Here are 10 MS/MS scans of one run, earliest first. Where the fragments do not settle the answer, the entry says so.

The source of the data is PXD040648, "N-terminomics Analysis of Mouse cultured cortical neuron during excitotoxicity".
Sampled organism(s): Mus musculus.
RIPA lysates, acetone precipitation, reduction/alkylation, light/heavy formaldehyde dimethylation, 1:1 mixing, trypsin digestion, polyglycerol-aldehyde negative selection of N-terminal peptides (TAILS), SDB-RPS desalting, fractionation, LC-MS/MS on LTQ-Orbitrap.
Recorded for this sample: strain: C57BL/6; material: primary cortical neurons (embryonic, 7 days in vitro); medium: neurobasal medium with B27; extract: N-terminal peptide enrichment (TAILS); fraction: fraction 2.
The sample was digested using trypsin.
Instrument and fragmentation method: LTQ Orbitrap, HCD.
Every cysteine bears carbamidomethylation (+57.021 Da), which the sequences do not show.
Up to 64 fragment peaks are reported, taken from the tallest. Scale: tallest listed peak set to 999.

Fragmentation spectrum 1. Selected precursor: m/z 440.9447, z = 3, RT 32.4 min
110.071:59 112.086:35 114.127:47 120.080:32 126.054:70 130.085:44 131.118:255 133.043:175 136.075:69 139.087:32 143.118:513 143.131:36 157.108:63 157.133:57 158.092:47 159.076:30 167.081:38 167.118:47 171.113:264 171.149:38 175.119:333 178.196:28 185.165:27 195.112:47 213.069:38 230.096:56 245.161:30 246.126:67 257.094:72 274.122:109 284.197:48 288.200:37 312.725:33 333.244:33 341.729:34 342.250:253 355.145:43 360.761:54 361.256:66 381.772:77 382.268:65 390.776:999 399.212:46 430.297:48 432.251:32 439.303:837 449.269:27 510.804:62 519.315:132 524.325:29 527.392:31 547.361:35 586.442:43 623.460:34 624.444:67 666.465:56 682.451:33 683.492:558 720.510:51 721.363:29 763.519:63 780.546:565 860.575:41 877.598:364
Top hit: AVLCPPPVK(me2)K(me2)R
Certainty: strong, 85%
Runners-up: something unlisted - very weak, 15%
Ions assigned:
110.071 59 ?
112.086 35 imm R-NH3
114.127 47 ?
120.080 32 ?
126.054 70 ?
130.085 44 ?
131.118 255 ?
133.043 175 imm C(cam)
136.075 69 ?
139.087 32 ?
143.118 513 a2
143.131 36 ?
157.108 63 y1-H2O
157.133 57 ?
158.092 47 y1-NH3
159.076 30 ?
167.081 38 ?
167.118 47 PP-CO internal
171.113 264 b2
171.149 38 ?
175.119 333 y1
178.196 28 ?
185.165 27 ?
195.112 47 PP internal
213.069 38 ?
230.096 56 ?
245.161 30 ?
246.126 67 LC-CO internal
257.094 72 ?
274.122 109 LC internal
284.197 48 b3
288.200 37 ?
312.725 33 ?
333.244 33 ?
341.729 34 ?
342.250 253 y5++
355.145 43 CPP internal
360.761 54 ?
361.256 66 ?
381.772 77 ?
382.268 65 y6-NH3++
390.776 999 y6++
399.212 46 ?
430.297 48 ?
432.251 32 ?
439.303 837 y7++
449.269 27 ?
510.804 62 y8-NH3++
519.315 132 y8++
524.325 29 ?
527.392 31 ?
547.361 35 PPPVK(me2) internal
586.442 43 y4
623.460 34 ?
624.444 67 ?
666.465 56 y5-NH3
682.451 33 ?
683.492 558 y5
720.510 51 ?
721.363 29 ?
763.519 63 y6-NH3
780.546 565 y6
860.575 41 y7-NH3
877.598 364 y7

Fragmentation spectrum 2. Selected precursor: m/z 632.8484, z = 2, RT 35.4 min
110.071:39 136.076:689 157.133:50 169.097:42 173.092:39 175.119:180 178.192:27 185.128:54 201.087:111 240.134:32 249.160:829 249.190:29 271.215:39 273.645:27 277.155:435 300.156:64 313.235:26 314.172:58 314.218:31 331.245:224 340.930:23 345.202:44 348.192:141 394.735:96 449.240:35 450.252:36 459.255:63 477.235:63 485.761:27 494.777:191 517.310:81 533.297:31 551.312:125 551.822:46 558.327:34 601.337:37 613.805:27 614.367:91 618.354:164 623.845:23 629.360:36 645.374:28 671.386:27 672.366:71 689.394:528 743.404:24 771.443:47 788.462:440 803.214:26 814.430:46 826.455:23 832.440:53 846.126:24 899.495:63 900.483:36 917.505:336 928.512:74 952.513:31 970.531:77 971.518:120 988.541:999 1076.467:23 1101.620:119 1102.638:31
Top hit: YLAEVATGEK(me2)R
Certainty: strong, 90%
Ions assigned:
110.071 39 ?
136.076 689 imm Y
157.133 50 LA-CO internal
169.097 42 ?
173.092 39 AT internal
175.119 180 y1
178.192 27 ?
185.128 54 LA internal
201.087 111 AE internal
240.134 32 ?
249.160 829 a2
249.190 29 ?
271.215 39 ?
273.645 27 ?
277.155 435 b2
300.156 64 AEV internal
313.235 26 y2-H2O
314.172 58 LAE internal
314.218 31 y2-NH3
331.245 224 y2
340.930 23 ?
345.202 44 y6++
348.192 141 b3
394.735 96 y7++
449.240 35 a4
450.252 36 y8-H2O++
459.255 63 y8++
477.235 63 b4
485.761 27 ?
494.777 191 y9++
517.310 81 y4
533.297 31 ?
551.312 125 y10++
551.822 46 ?
558.327 34 ?
601.337 37 ?
613.805 27 ?
614.367 91 ?
618.354 164 y5
623.845 23 prec-H2O++
629.360 36 ?
645.374 28 ?
671.386 27 y6-H2O
672.366 71 y6-NH3
689.394 528 y6
743.404 24 ?
771.443 47 y7-NH3
788.462 440 y7
803.214 26 ?
814.430 46 ?
826.455 23 ?
832.440 53 ?
846.126 24 ?
899.495 63 y8-H2O
900.483 36 y8-NH3
917.505 336 y8
928.512 74 ?
952.513 31 ?
970.531 77 y9-H2O
971.518 120 y9-NH3
988.541 999 y9
1076.467 23 ?
1101.620 119 y10
1102.638 31 ?

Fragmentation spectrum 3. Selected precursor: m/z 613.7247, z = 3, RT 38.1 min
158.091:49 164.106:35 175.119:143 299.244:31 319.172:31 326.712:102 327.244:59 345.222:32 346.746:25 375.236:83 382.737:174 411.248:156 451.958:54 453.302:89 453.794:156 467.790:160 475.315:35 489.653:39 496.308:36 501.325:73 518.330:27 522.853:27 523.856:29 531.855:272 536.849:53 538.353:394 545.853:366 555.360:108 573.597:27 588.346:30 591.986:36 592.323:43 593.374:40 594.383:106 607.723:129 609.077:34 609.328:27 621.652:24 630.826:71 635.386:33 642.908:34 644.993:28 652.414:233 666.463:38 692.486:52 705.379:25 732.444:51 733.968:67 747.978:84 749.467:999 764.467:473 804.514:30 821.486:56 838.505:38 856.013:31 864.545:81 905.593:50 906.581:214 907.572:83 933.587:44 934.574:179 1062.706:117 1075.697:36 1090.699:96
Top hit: (me2)-PPK(me2)K(me2)GGDGIK(me2)PPPIIGR
Certainty: strong, 90%
Ions assigned:
158.091 49 y1-NH3
164.106 35 ?
175.119 143 y1
299.244 31 ?
319.172 31 ?
326.712 102 y6++
327.244 59 ?
345.222 32 y3
346.746 25 ?
375.236 83 y7++
382.737 174 b7++
411.248 156 b8++
451.958 54 ?
453.302 89 y8++
453.794 156 ?
467.790 160 b9++
475.315 35 ?
489.653 39 ?
496.308 36 ?
501.325 73 y9-NH3++
518.330 27 ?
522.853 27 ?
523.856 29 ?
531.855 272 ?
536.849 53 b10-H2O++
538.353 394 y10++
545.853 366 b10++
555.360 108 y5
573.597 27 ?
588.346 30 ?
591.986 36 ?
592.323 43 ?
593.374 40 ?
594.383 106 b11++
607.723 129 prec-H2O+++
609.077 34 ?
609.328 27 ?
621.652 24 ?
630.826 71 ?
635.386 33 y6-NH3
642.908 34 b12++
644.993 28 ?
652.414 233 y6
666.463 38 ?
692.486 52 ?
705.379 25 ?
732.444 51 y7-NH3
733.968 67 ?
747.978 84 b14++
749.467 999 y7
764.467 473 b7
804.514 30 b15++
821.486 56 b8
838.505 38 ?
856.013 31 ?
864.545 81 ?
905.593 50 y8
906.581 214 a9
907.572 83 ?
933.587 44 ?
934.574 179 b9
1062.706 117 a10
1075.697 36 y10
1090.699 96 b10

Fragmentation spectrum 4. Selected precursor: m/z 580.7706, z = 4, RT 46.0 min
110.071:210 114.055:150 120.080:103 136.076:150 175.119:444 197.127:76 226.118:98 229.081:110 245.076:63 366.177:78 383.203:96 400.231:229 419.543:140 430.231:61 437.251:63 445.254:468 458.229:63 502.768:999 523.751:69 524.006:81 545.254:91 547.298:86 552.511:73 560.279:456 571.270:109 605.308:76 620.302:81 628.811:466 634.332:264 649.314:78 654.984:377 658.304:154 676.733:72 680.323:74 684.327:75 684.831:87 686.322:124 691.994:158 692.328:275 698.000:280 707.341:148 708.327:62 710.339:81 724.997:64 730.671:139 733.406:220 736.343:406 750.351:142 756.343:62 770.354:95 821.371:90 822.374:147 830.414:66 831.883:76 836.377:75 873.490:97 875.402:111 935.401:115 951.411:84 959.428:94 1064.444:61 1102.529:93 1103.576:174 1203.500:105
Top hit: ADEGK(but)SYNEHDDRVSFPQR
Certainty: weak, 55%
Runners-up: something unlisted - weak, 45%
Ions assigned:
110.071 210 imm H
114.055 150 ?
120.080 103 imm F
136.076 150 imm Y
175.119 444 y1
197.127 76 ?
226.118 98 PQ internal
229.081 110 ?
245.076 63 DE internal
366.177 78 ?
383.203 96 y3-NH3
400.231 229 y3
419.543 140 y10+++
430.231 61 ?
437.251 63 ?
445.254 468 y7++
458.229 63 ?
502.768 999 y8++
523.751 69 ?
524.006 81 ?
545.254 91 ?
547.298 86 y4
552.511 73 ?
560.279 456 y9++
571.270 109 b5
605.308 76 ?
620.302 81 y10-NH3++
628.811 466 y10++
634.332 264 y5
649.314 78 ?
654.984 377 ?
658.304 154 b6
676.733 72 ?
680.323 74 ?
684.327 75 y11-H2O++
684.831 87 y11-H2O++ 13C
686.322 124 ?
691.994 158 ?
692.328 275 ?
698.000 280 ?
707.341 148 ?
708.327 62 ?
710.339 81 ?
724.997 64 ?
730.671 139 ?
733.406 220 y6
736.343 406 ?
750.351 142 y12++
756.343 62 ?
770.354 95 ?
821.371 90 b7
822.374 147 ?
830.414 66 ?
831.883 76 y13++
836.377 75 ?
873.490 97 ?
875.402 111 y14++
935.401 115 b8
951.411 84 ?
959.428 94 ?
1064.444 61 b9
1102.529 93 y9-NH3
1103.576 174 ?
1203.500 105 ?

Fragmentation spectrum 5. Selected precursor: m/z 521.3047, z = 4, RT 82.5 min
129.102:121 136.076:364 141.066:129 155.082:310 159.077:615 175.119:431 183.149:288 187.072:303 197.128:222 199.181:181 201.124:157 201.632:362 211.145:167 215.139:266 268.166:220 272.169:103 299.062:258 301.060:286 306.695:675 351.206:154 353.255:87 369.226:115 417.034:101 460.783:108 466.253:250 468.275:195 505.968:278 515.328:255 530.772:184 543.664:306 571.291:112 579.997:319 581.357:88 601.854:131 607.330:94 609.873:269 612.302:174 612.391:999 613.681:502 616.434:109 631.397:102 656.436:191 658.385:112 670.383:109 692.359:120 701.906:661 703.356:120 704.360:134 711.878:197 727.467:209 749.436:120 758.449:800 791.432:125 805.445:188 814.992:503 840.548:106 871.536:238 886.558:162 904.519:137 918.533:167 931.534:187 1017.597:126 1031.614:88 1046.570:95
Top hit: DAGPLLISLK(me2)DGYVPPK(me2)SR
Certainty: strong, 90%
Ions assigned:
129.102 121 ?
136.076 364 imm Y
141.066 129 ?
155.082 310 GP internal
159.077 615 a2
175.119 431 y1
183.149 288 PL-CO internal
187.072 303 b2
197.128 222 VP internal
199.181 181 ?
201.124 157 IS internal
201.632 362 ?
211.145 167 PL internal
215.139 266 ?
268.166 220 GPL internal
272.169 103 ?
299.062 258 ?
301.060 286 ?
306.695 675 y5++
351.206 154 ?
353.255 87 ?
369.226 115 ?
417.034 101 ?
460.783 108 ?
466.253 250 ?
468.275 195 y12+++
505.968 278 y13+++
515.328 255 y4
530.772 184 ?
543.664 306 y14+++
571.291 112 ?
579.997 319 ?
581.357 88 y15+++
601.854 131 y10++
607.330 94 ?
609.873 269 ?
612.302 174 ?
612.391 999 y5
613.681 502 ?
616.434 109 ?
631.397 102 ?
656.436 191 ?
658.385 112 y11++
670.383 109 ?
692.359 120 ?
701.906 661 y12++
703.356 120 ?
704.360 134 ?
711.878 197 ?
727.467 209 ?
749.436 120 y13-H2O++
758.449 800 y13++
791.432 125 ?
805.445 188 ?
814.992 503 y14++
840.548 106 ?
871.536 238 y15++
886.558 162 ?
904.519 137 ?
918.533 167 ?
931.534 187 y8
1017.597 126 ?
1031.614 88 ?
1046.570 95 y9

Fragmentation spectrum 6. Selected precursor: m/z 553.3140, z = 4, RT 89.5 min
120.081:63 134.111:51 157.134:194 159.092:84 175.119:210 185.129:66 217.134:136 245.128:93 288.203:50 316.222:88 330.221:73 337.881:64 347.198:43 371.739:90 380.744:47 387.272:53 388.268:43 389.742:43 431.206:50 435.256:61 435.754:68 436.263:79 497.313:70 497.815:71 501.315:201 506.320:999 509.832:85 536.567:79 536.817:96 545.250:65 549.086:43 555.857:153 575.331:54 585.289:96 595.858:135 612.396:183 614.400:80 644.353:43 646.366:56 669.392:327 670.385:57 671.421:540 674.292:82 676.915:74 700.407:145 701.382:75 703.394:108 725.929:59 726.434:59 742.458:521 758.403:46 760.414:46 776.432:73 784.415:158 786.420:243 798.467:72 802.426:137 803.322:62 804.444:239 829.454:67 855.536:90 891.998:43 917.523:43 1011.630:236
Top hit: ALPFWNEEIVPQIK(me2)EGK(me2)R
Certainty: very weak, 35%
Runners-up: something unlisted - moderate, 65%
Ions assigned:
120.081 63 imm F
134.111 51 ?
157.134 194 a2
159.092 84 imm W
175.119 210 y1
185.129 66 b2
217.134 136 ?
245.128 93 ?
288.203 50 ?
316.222 88 ?
330.221 73 ?
337.881 64 y8+++
347.198 43 ?
371.739 90 ?
380.744 47 ?
387.272 53 ?
388.268 43 y3
389.742 43 ?
431.206 50 PFW internal
435.256 61 ?
435.754 68 ?
436.263 79 ?
497.313 70 y8-H2O++
497.815 71 y8-H2O++ 13C
501.315 201 ?
506.320 999 y8++
509.832 85 ?
536.567 79 ?
536.817 96 ?
545.250 65 PFWN internal
549.086 43 ?
555.857 153 y9++
575.331 54 ?
585.289 96 ?
595.858 135 ?
612.396 183 y10++
614.400 80 ?
644.353 43 ?
646.366 56 ?
669.392 327 ?
670.385 57 ?
671.421 540 ?
674.292 82 PFWNE internal
676.915 74 y11++
700.407 145 ?
701.382 75 ?
703.394 108 ?
725.929 59 ?
726.434 59 ?
742.458 521 ?
758.403 46 ?
760.414 46 ?
776.432 73 ?
784.415 158 ?
786.420 243 ?
798.467 72 y13++
802.426 137 ?
803.322 62 ?
804.444 239 ?
829.454 67 ?
855.536 90 ?
891.998 43 ?
917.523 43 ?
1011.630 236 y8

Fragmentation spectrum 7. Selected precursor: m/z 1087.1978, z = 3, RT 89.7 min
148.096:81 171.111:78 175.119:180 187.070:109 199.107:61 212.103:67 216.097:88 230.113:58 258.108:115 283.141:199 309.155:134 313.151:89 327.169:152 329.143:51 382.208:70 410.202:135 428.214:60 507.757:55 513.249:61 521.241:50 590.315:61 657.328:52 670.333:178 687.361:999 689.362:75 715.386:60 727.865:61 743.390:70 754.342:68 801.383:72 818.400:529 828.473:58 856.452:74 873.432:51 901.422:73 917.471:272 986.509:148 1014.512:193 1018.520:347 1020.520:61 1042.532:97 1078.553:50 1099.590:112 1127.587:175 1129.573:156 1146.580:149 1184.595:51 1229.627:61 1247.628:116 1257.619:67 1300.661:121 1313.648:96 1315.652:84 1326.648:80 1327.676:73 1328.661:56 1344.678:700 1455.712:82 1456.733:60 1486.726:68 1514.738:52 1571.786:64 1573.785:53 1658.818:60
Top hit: AADGLGDRFIIGESQAGEQPTQTVMPGQVMR
Certainty: weak, 40%
Runners-up: something unlisted - weak, 60%
Ions assigned:
148.096 81 ?
171.111 78 GL internal
175.119 180 y1
187.070 109 AD internal
199.107 61 PT internal
212.103 67 ?
216.097 88 SQ internal
230.113 58 a3
258.108 115 b3
283.141 199 PGQ internal
309.155 134 QPT-H2O internal
313.151 89 ?
327.169 152 QPT internal
329.143 51 ?
382.208 70 PGQV internal
410.202 135 b5-H2O
428.214 60 b5
507.757 55 ?
513.249 61 PGQVM internal
521.241 50 ?
590.315 61 y5
657.328 52 ?
670.333 178 y6-NH3
687.361 999 y6
689.362 75 ?
715.386 60 ?
727.865 61 y13-H2O++
743.390 70 ?
754.342 68 ?
801.383 72 y14++
818.400 529 y7
828.473 58 ?
856.452 74 ?
873.432 51 ?
901.422 73 ?
917.471 272 y8
986.509 148 ?
1014.512 193 ?
1018.520 347 y9
1020.520 61 ?
1042.532 97 ?
1078.553 50 ?
1099.590 112 ?
1127.587 175 ?
1129.573 156 ?
1146.580 149 y10
1184.595 51 ?
1229.627 61 y11-H2O
1247.628 116 y11
1257.619 67 ?
1300.661 121 ?
1313.648 96 ?
1315.652 84 b13
1326.648 80 ?
1327.676 73 ?
1328.661 56 ?
1344.678 700 y12
1455.712 82 y13-NH3
1456.733 60 ?
1486.726 68 ?
1514.738 52 ?
1571.786 64 ?
1573.785 53 ?
1658.818 60 b17

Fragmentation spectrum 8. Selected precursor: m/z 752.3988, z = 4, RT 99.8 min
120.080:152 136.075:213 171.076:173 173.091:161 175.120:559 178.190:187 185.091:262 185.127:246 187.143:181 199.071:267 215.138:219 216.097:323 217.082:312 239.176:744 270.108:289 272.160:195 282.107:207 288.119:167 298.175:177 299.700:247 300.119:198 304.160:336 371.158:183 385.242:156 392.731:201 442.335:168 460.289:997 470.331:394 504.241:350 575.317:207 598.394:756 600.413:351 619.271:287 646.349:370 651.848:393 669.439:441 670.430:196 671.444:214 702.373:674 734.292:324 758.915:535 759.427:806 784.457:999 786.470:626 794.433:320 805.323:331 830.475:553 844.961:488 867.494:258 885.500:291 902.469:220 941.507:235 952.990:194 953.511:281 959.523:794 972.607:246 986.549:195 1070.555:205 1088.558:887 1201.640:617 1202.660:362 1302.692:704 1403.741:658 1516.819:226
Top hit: AGLSLGSISSSSVRDLASHFERSSLTLAR picked at isotope +2
Certainty: moderate, 70%
Runners-up: something unlisted - very weak, 30%
Ions assigned:
120.080 152 imm F
136.075 213 ?
171.076 173 ?
173.091 161 ?
175.120 559 y1
178.190 187 ?
185.091 262 ?
185.127 246 ?
187.143 181 ?
199.071 267 ?
215.138 219 ?
216.097 323 ?
217.082 312 ?
239.176 744 ?
270.108 289 ?
272.160 195 LAS internal
282.107 207 ?
288.119 167 ?
298.175 177 ?
299.700 247 ?
300.119 198 ?
304.160 336 ?
371.158 183 ?
385.242 156 ?
392.731 201 ?
442.335 168 ?
460.289 997 y4
470.331 394 ?
504.241 350 ?
575.317 207 ?
598.394 756 ?
600.413 351 ?
619.271 287 ?
646.349 370 ?
651.848 393 b14++
669.439 441 ?
670.430 196 ?
671.444 214 ?
702.373 674 y12++
734.292 324 ?
758.915 535 ?
759.427 806 ?
784.457 999 ?
786.470 626 ?
794.433 320 y14++
805.323 331 ?
830.475 553 ?
844.961 488 b18++
867.494 258 ?
885.500 291 ?
902.469 220 ?
941.507 235 ?
952.990 194 ?
953.511 281 ?
959.523 794 y27+++
972.607 246 ?
986.549 195 ?
1070.555 205 ?
1088.558 887 ?
1201.640 617 y22-NH3++
1202.660 362 ?
1302.692 704 b14
1403.741 658 y12
1516.819 226 ?

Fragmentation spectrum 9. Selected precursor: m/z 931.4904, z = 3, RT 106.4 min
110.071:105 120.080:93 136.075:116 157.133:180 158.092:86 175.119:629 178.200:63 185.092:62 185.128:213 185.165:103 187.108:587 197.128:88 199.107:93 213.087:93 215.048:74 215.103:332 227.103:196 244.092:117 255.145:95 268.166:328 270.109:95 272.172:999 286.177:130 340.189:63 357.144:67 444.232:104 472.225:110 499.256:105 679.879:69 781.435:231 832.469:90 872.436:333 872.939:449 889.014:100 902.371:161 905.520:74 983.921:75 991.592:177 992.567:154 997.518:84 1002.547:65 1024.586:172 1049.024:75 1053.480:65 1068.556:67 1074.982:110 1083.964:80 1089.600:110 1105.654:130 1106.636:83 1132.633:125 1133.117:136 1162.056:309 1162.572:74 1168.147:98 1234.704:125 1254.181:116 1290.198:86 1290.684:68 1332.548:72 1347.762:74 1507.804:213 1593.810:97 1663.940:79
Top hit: DVAGDASESALLK(me2)CIELSSGSVK(me2)LMR
Certainty: strong, 90%
Ions assigned:
110.071 105 ?
120.080 93 ?
136.075 116 ?
157.133 180 ?
158.092 86 y1-NH3
175.119 629 y1
178.200 63 ?
185.092 62 ?
185.128 213 ?
185.165 103 ?
187.108 587 a2
197.128 88 ?
199.107 93 ?
213.087 93 ?
215.048 74 ?
215.103 332 b2
227.103 196 ?
244.092 117 AGD internal
255.145 95 ?
268.166 328 ?
270.109 95 ?
272.172 999 ?
286.177 130 ?
340.189 63 ?
357.144 67 ?
444.232 104 ?
472.225 110 ?
499.256 105 ?
679.879 69 ?
781.435 231 ?
832.469 90 y14++
872.436 333 ?
872.939 449 ?
889.014 100 y15++
902.371 161 ?
905.520 74 y8
983.921 75 ?
991.592 177 ?
992.567 154 y9
997.518 84 ?
1002.547 65 ?
1024.586 172 y18++
1049.024 75 ?
1053.480 65 ?
1068.556 67 ?
1074.982 110 ?
1083.964 80 ?
1089.600 110 ?
1105.654 130 y10
1106.636 83 ?
1132.633 125 y20++
1133.117 136 ?
1162.056 309 ?
1162.572 74 ?
1168.147 98 y21++
1234.704 125 y11
1254.181 116 y23++
1290.198 86 ?
1290.684 68 ?
1332.548 72 ?
1347.762 74 y12
1507.804 213 y13
1593.810 97 ?
1663.940 79 y14

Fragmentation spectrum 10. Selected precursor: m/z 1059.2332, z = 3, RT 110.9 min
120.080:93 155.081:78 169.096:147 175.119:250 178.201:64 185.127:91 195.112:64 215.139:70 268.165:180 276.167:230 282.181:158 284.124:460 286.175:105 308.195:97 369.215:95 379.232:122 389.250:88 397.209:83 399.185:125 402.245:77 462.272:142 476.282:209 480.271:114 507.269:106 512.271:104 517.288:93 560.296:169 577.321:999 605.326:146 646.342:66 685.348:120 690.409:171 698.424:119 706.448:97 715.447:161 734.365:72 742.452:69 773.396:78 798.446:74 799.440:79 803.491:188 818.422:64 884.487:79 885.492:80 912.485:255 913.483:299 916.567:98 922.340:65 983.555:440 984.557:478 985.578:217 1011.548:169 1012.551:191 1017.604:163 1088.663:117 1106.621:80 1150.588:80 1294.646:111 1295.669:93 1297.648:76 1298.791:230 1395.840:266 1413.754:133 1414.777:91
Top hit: unidentified